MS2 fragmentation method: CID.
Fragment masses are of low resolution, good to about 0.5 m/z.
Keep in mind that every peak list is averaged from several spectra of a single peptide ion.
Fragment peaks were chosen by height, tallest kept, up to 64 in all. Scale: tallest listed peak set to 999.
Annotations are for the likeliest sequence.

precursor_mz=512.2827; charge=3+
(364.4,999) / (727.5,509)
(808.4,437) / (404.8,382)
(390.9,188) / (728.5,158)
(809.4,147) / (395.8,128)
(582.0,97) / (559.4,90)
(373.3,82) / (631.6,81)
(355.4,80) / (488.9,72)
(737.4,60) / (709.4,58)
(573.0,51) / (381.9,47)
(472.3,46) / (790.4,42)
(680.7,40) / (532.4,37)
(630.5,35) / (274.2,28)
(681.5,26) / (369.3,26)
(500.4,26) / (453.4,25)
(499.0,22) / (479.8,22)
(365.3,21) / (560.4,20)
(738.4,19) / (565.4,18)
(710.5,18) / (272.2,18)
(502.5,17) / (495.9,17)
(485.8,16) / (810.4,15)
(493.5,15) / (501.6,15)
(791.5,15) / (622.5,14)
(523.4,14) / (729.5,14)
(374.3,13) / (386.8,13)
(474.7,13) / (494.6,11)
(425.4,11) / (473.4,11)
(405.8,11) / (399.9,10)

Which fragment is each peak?
y2	274.2
y7++	364.4
b8++	369.3
y3	373.3
y3 isotope	374.3
y8-H2O++	390.9
b9-H2O++	395.8
b9++	404.8
b10++	453.4
y4	472.3
y4 isotope	473.4
b11-H2O++	479.8
b11++	488.9
b12++	532.4
y5	559.4
y5 isotope	560.4
b13++	582.0
y6	630.5
b14++	631.6
y7	727.5
y7 isotope	728.5
b8	737.4
b8 isotope	738.4
b9-H2O	790.4
b9-H2O isotope	791.5
b9	808.4
b9 isotope	809.4

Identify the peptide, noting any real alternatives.
THVAGVDGAPASVVVR
Reliability: 99%

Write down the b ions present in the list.
b8, b9, b10, b11, b12, b13 and b14.